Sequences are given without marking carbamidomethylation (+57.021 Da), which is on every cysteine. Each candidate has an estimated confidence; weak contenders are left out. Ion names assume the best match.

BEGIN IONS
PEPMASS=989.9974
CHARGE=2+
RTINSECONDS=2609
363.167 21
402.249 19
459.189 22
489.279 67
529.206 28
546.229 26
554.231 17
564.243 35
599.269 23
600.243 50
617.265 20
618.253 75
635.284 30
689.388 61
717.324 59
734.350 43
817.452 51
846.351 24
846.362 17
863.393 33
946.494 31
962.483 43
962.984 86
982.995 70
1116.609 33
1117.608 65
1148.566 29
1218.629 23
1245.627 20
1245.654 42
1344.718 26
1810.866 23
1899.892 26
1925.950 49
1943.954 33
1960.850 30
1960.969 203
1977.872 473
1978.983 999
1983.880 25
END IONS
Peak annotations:
402.249  y4
489.279  y5 +S
689.388  y7 +SI
817.452  y8 +Q
946.494  y9 +E
1116.609  y11 +GL
1245.654  y12 +E
1344.718  y13 +V
363.167  b3 +QSF
564.243  b5 +NS
635.284  b6 +A
734.350  b7 +V
863.393  b8 +E
546.229  b5-H2O
617.265  b6-H2O
618.253  b6-NH3
717.324  b7-NH3
846.362  b8-NH3
1978.983  p
What it could be:
1. QSFNSAVEGLEQSISGVAR [high, 99%]
Modified residues: none
Chemical formula: C83H135N25O31
Explained intensity: 55%
Order taken from the database: Q1-F3, N4-S5, G9-L10, S13-I14, G16-R19

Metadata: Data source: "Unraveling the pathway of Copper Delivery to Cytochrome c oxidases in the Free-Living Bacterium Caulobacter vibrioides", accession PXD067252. The sample material stems from Caulobacter vibrioides NA1000. Conditions of this sample: strain: NA1000; material: whole cells. The digestion used trypsin. Acquired on timsTOF Pro.